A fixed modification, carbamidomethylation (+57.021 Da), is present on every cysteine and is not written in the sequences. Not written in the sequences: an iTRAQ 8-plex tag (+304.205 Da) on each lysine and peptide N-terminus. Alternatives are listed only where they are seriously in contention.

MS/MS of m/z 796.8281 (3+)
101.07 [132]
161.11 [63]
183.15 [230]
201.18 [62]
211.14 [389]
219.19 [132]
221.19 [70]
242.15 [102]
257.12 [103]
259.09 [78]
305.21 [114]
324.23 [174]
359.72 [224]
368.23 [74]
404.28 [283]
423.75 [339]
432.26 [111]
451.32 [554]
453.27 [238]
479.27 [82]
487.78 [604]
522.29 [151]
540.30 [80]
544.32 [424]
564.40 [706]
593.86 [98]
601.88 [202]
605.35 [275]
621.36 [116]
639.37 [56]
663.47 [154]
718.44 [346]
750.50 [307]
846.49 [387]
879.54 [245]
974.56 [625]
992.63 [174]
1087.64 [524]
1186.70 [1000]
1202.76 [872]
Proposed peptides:
1) VSNLQQLVPLLESVIK (very strong)
Modified residues: only the fixed ones; Formula: C95[13C]14H190N26[15N]2O30; Precursor error: +0.5 ppm; Intensity explained: 76%; Backbone bonds with an ion: 13 of 15; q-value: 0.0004; From protein: Mitochondria-targeted chaperonin (CPN60_1, B7FQ72); Protein's organism: Phaeodactylum tricornutum; Neutral mass: 2387.462 Da
Assigned peaks: 101.07 imm(Q), 183.15 PL-CO internal, 211.14 PL internal, 242.15 LQ internal, 257.12 QQ internal, 305.21 intact tag, 324.23 PLL internal, 404.28 b1, 451.32 y1, 453.27 PLLE internal, 540.30 PLLES internal, 564.40 y2, 601.88 y8^2, 605.35 b3, 639.37 PLLESV internal, 663.47 y3, 718.44 b4, 750.50 y4, 846.49 b5, 879.54 y5, 974.56 b6, 992.63 y6, 1087.64 b7, 1186.70 b8, 1202.76 y8

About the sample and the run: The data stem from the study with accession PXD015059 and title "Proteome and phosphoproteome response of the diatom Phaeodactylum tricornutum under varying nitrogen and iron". Species: Phaeodactylum tricornutum. Conditions of this sample: material: cells. Enzyme: trypsin. Spectrometer: LTQ Orbitrap Velos.